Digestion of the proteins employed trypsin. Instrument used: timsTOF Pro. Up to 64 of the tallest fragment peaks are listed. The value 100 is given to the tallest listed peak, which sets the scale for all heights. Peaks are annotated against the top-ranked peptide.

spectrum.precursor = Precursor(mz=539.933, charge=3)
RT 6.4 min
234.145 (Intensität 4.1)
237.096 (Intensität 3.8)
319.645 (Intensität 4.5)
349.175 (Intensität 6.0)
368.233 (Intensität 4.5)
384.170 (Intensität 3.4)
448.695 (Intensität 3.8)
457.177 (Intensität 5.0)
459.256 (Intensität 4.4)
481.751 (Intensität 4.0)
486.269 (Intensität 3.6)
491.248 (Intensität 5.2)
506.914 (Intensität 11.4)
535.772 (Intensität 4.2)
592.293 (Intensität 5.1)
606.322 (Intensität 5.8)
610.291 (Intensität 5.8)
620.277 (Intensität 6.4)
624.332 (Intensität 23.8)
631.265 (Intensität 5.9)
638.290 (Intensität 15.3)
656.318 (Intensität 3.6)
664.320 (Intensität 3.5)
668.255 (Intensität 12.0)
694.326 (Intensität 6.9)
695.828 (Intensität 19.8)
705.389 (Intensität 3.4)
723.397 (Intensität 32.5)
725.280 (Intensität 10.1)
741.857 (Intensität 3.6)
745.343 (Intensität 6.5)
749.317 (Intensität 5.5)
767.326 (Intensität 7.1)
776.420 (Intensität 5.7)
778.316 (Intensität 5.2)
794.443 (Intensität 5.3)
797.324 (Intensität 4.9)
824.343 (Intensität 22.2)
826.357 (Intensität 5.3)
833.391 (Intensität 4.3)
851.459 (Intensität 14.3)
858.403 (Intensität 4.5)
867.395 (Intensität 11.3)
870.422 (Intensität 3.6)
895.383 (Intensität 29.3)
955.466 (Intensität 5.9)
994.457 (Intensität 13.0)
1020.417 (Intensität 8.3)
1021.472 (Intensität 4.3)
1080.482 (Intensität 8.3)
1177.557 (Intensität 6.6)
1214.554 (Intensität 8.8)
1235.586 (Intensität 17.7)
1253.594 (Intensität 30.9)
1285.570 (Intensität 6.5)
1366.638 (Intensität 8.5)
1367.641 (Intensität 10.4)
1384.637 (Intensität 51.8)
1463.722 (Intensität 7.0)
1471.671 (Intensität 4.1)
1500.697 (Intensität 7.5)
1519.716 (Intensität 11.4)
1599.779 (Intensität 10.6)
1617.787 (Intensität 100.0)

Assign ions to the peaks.
y2 = 234.15, b7(2+) = 319.65, y3 = 349.18, b8(2+) = 384.17, y4-H2O = 459.26, y9-H2O(2+) = 481.75, y5-H2O = 606.32, a7 = 610.29, b7-H2O = 620.28, y5 = 624.33, b7 = 638.29, y13(2+) = 695.83, y6-H2O = 705.39, y6 = 723.40, b8-H2O = 749.32, b8 = 767.33, y7-H2O = 776.42, y7 = 794.44, b9 = 824.34, y8 = 851.46, a10 = 867.40, b10 = 895.38, b11 = 994.46, y12-H2O = 1235.59, y12 = 1253.59, b14-H2O = 1366.64, b14-NH3 = 1367.64, b14 = 1384.64, b15 = 1471.67, y15-H2O = 1500.70, precursor = 1617.79

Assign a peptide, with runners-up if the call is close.
VGAHGSEEGAVFKDSK - very strong, 99%

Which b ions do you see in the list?
b7, b8, b9, b10, b11, b14 and b15.

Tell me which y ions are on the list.
y2, y3, y5, y6, y7, y8, y12 and y13.

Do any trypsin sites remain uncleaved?
Uncut after K13; total 1.